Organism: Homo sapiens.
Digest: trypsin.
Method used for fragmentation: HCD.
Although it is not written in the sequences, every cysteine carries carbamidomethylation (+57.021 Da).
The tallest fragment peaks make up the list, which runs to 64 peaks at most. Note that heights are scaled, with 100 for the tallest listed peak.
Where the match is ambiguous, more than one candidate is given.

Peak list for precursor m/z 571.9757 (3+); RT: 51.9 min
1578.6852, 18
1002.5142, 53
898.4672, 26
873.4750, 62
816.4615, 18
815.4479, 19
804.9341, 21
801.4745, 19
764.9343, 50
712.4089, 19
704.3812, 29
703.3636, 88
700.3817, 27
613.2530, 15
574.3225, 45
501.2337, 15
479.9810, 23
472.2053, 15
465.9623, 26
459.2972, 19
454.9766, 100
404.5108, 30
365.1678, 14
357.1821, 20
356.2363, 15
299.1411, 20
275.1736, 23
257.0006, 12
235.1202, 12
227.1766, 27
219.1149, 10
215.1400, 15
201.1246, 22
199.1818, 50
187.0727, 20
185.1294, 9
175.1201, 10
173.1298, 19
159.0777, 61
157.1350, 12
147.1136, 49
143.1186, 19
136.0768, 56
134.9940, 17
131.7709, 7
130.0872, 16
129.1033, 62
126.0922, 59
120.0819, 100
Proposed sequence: (+42.01)-DAKNKLEGLEDALQK [0.70] or DAK(+42.01)NKLEGLEDALQK [0.20] or DAKNK(+42.01)LEGLEDALQK [0.10]
The peaks do not settle the modification site.
Annotated peaks (top candidate): 703.3636 y6, 873.4750 y8, 129.1033 y1-H2O, 1002.5142 y9, 147.1136 y1, 574.3225 y5, 898.4672 b8, 275.1736 y2, 357.1821 b3, 459.2972 y4, 712.4089 b6, 816.4615 y7, 130.0872 y1-NH3